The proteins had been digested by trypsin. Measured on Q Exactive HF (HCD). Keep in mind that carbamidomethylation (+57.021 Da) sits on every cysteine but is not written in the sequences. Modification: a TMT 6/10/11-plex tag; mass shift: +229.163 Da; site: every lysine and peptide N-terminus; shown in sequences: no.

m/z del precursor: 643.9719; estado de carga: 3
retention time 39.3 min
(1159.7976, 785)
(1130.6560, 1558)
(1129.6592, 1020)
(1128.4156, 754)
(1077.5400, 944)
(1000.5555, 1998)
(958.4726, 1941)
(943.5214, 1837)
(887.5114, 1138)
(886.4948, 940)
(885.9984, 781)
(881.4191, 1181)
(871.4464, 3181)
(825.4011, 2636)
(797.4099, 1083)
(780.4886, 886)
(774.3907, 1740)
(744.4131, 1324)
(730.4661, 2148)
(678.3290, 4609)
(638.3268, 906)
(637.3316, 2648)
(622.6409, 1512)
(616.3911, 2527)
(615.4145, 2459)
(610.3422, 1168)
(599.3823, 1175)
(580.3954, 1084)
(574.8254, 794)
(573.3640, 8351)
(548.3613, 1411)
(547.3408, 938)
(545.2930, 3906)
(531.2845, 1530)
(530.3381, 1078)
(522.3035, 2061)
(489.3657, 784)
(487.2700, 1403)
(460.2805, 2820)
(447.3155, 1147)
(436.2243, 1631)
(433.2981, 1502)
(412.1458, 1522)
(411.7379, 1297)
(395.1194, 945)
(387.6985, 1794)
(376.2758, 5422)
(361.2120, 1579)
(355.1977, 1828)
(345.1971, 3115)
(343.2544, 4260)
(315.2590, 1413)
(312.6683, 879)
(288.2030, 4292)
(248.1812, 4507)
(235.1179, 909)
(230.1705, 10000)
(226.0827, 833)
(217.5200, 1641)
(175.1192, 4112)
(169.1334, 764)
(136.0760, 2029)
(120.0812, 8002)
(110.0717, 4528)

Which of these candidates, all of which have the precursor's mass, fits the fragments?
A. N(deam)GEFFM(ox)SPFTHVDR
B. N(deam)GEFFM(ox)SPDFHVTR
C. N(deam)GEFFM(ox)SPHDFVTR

N(deam)GEFFM(ox)SPHDFVTR, listed as C. Number of matched b and y ions: 9 for A, 9 for B and 11 for C.

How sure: confident, 99%
What each peak is:
230.1705 intact tag
120.0812 immonium F
678.3290 b4+
110.0717 immonium H
175.1192 y1+
871.4464 y7+
345.1971 b1+
637.3316 y5+
825.4011 b5+
522.3035 y4+
958.4726 y8+
387.6985 y6++
774.3907 y6+
436.2243 y7++
622.6409 precursor-CH4SO+++